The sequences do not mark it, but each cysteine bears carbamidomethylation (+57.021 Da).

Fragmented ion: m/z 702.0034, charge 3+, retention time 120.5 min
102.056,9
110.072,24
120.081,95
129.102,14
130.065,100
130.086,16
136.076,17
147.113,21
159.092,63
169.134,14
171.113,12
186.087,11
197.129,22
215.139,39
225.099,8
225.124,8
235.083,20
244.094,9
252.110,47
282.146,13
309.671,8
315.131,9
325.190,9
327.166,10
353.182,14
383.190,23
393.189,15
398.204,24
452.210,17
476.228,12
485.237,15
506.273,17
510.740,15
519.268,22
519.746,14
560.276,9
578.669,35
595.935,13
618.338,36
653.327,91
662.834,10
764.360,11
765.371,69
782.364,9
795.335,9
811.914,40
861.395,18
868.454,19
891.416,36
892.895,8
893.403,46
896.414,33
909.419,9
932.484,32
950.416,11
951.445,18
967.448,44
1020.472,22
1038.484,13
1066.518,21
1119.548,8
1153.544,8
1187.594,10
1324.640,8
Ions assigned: 398.204 -> y(3), 485.237 -> y(4), 653.327 -> y(6), 327.166 -> y(6)^2, 782.364 -> y(7), 896.414 -> y(8), 967.448 -> y(9), 1066.518 -> y(10), 1153.544 -> y(11), 252.110 -> b(2), 519.268 -> b(5), 618.338 -> b(6), 309.671 -> b(6)^2, 765.371 -> b(7), 383.190 -> b(7)^2, 951.445 -> b(8), 476.228 -> b(8)^2, 1038.484 -> b(9), 519.746 -> b(9)^2, 764.360 -> y(7)-H2O, 950.416 -> y(9)-NH3, 235.083 -> b(2)-NH3, 1020.472 -> b(9)-H2O, 510.740 -> b(9)-H2O^2, 1119.548 -> b(10)-H2O, 560.276 -> b(10)-H2O^2, 171.113 -> int(AV), 186.087 -> int(AN), 225.099 -> int(SH), 244.094 -> int(NE), 315.131 -> int(ANE), 393.189 -> int(PASH), 506.273 -> int(PASHL), 102.056 -> imm. E, 110.072 -> imm. H, 159.092 -> imm. W
Candidate: NHPAVVM[Oxidation]WSVANEPASHLE
Confidence: confident, 99%
Molecular formula: C92H138N26O29S
Explained intensity: 53%
Cleavages seen: 12 of 18
Residues whose order the peaks leave open: N1-H2, P3-V5, P14-A15, H17-E19

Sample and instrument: The sample was obtained from Homo sapiens. Conditions of this sample: method: Q Exactive, LC-MS/MS. Fragmentation = HCD.